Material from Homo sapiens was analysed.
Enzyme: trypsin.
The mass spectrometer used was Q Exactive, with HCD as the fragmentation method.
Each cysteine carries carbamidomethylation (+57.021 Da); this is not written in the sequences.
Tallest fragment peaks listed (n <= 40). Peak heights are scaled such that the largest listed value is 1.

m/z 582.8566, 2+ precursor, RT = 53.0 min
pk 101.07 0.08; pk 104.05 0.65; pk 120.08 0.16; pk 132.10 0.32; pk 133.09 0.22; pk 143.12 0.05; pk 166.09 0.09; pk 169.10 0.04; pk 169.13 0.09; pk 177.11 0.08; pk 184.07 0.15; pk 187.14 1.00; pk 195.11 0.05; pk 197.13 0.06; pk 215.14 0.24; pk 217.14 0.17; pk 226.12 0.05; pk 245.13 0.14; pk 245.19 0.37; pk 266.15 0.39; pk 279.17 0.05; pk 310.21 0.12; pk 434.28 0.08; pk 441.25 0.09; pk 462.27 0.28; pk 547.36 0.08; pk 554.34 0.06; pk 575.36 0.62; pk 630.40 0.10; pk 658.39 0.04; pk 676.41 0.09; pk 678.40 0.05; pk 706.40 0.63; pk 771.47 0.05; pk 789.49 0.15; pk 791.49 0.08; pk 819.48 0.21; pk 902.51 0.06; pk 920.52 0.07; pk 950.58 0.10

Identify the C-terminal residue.
Leucine or isoleucine (L/I).

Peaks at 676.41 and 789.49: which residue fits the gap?
Gap: 113.08 | Match: leucine or isoleucine (L/I) | Residue mass: 113.08

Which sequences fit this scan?
#1 TLPPAPVLMLL	near certain, 99%

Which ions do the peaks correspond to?
132.10  y1
245.19  y2
950.58  y9
215.14  b2
676.41  b7
789.49  b8
920.52  b9
197.13  b2-H2O
462.27  b5-H2O
658.39  b7-H2O
771.47  b8-H2O
902.51  b9-H2O
187.14  a2
169.10  internal PA
195.11  internal PP
217.14  internal LM-CO
245.13  internal LM
266.15  internal PPA
310.21  internal PVL
441.25  internal PVLM
554.34  internal PVLML
575.36  internal PPAPVL
104.05  immonium M

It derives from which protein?
Nuclear pore complex protein Nup214 (NUP214, P35658), residues 382 to 392.

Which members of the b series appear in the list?
b2, b7, b8 and b9.